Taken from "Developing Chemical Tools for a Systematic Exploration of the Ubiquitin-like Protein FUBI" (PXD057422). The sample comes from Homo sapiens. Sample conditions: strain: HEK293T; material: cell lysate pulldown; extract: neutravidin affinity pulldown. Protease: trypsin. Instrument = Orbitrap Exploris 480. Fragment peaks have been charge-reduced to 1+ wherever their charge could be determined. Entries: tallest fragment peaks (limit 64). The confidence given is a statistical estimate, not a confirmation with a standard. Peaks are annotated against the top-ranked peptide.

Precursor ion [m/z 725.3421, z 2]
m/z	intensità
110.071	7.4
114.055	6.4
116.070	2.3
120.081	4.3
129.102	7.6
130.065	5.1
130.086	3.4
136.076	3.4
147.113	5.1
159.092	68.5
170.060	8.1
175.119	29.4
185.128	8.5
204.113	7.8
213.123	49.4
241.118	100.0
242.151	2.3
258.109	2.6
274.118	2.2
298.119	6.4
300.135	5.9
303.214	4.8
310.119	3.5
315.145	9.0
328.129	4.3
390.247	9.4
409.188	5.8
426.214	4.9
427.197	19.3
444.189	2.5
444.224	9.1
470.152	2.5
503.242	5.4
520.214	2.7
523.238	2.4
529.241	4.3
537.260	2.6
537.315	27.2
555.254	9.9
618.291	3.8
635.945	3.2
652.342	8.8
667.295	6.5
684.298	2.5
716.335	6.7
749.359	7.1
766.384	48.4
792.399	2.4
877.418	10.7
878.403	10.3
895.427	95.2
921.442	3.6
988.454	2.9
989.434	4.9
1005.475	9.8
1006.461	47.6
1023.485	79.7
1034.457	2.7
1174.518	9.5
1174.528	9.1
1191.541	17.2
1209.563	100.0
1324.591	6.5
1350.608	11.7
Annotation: 175.119 [y1], 303.214 [y2], 390.247 [y3], 537.315 [y4], 652.342 [y5], 766.384 [y6], 895.427 [y7], 1023.485 [y8], 1209.563 [y9], 1324.591 [y10], 241.118 [b2], 427.197 [b3], 555.254 [b4], 684.298 [b5], 749.359 [y6-NH3], 877.418 [y7-H2O], 878.403 [y7-NH3], 1005.475 [y8-H2O], 1006.461 [y8-NH3], 503.242 [y8-H2O(2+)], 409.188 [b3-H2O], 213.123 [a2], 716.335 [precursor-H2O(2+)], 258.109 [int. QE], 315.145 [int. WQ], 444.189 [int. WQE], 120.081 [Imm-F], 159.092 [Imm-W]
Best hit: [Delta:H(2)C(2)]-VDWQENDFSKR
Confidence: 0.85
Next best: another sequence or form [0.15]
Modifications: an acetaldehyde adduct on the N-terminus; Calculated mass: 1448.6684 Da; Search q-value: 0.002; Protein: Acetyl-CoA carboxylase 1 (ACACA, Q13085); Species: Homo sapiens; Neutral mass: 1448.670 Da; Stretches of unproven order: none